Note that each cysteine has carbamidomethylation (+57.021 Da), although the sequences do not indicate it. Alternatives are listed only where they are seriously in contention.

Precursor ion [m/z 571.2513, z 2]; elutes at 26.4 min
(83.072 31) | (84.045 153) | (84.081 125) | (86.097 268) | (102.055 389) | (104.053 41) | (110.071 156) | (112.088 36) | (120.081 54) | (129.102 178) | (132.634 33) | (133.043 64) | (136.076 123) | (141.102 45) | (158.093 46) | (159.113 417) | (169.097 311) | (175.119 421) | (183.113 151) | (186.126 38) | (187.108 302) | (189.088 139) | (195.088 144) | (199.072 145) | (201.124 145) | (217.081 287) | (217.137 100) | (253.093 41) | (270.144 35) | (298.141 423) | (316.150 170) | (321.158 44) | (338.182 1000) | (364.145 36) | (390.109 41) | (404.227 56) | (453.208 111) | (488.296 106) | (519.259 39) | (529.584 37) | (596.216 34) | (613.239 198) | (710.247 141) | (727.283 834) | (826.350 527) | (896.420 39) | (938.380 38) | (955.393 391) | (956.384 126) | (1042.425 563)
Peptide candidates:
- VSEVNCDYR, probability 0.99
Modifications: only the fixed ones; Molecular formula: C46H72N14O18S; Matched intensity: 77%; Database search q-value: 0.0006; Source protein: Vitellogenin domain-containing protein (DPMN_192633, A0A9D4BFA6); Precursor neutral mass: 1140.488 Da; Stretches of unproven order: none
Annotation:
ion	m/z
imm. E-H2O	84.05
imm. E	102.06
imm. R-NH3	112.09
imm. C(cam)	133.04
imm. Y	136.08
y1-NH3	158.09
a2	159.11
b2-H2O	169.10
y1	175.12
b2	187.11
internal SE-CO	189.09
internal SE-H2O	199.07
internal SE	217.08
b3-H2O	298.14
b3	316.15
y2-NH3	321.16
y2	338.18
y5++	364.15
internal NCD	390.11
y3	453.21
y4-NH3	596.22
y4	613.24
y5	727.28
y6	826.35
y7	955.39
y8	1042.43

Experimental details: The sample analysed here came from Dreissena polymorpha. Peptides were generated by digestion with trypsin. Instrument for these spectra: Q Exactive HF.